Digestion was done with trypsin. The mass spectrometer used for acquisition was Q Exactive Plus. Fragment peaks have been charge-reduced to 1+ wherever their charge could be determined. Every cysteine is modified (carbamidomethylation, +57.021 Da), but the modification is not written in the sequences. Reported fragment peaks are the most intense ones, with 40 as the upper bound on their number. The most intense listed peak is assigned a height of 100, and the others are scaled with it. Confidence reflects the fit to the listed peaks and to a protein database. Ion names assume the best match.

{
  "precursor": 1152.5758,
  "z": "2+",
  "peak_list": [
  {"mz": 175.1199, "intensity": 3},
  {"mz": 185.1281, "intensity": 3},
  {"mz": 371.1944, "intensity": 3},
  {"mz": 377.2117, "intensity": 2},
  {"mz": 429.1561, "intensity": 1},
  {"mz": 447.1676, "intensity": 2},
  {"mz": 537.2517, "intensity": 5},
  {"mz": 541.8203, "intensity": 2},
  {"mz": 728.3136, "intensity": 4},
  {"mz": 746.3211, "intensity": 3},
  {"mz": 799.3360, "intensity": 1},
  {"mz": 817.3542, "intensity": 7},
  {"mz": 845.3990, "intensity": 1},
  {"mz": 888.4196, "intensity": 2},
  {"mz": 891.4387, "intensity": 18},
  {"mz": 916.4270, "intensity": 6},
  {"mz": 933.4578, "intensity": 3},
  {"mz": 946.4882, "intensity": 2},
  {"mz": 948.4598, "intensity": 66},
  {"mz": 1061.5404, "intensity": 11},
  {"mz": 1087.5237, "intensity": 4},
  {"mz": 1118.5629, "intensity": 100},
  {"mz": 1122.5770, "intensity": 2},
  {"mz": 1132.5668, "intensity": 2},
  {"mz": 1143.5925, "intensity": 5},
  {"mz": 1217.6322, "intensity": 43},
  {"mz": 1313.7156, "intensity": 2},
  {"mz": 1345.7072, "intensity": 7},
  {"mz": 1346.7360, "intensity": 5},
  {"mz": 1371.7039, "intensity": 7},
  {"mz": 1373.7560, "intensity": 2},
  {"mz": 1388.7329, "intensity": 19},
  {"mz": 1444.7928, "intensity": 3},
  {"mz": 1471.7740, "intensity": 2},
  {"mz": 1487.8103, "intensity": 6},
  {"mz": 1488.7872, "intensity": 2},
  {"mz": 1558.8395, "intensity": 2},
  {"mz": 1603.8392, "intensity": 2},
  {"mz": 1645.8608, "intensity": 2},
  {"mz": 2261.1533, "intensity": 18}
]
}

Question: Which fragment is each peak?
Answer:
175.1199  y1
377.2117  y3
537.2517  y4
891.4387  y8
948.4598  y9
1061.5404  y10
1118.5629  y11
1217.6322  y12
1388.7329  y13
1487.8103  y14
1558.8395  y15
1645.8608  y16
185.1281  b2
371.1944  b4
746.3211  b8
817.3542  b9
916.4270  b10
1087.5237  b11
1371.7039  y13-NH3
728.3136  b8-H2O
799.3360  b9-H2O
1143.5925  p-H2O++

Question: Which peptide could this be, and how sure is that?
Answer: ALADAGCSAVK(carb)VGIGPGSICTTR
ID confidence: 0.90

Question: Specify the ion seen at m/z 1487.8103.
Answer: The annotation at m/z 1487.8103 is y14, which stands for the last 14 residues (VKVGIGPGSICTTR), charge 1+.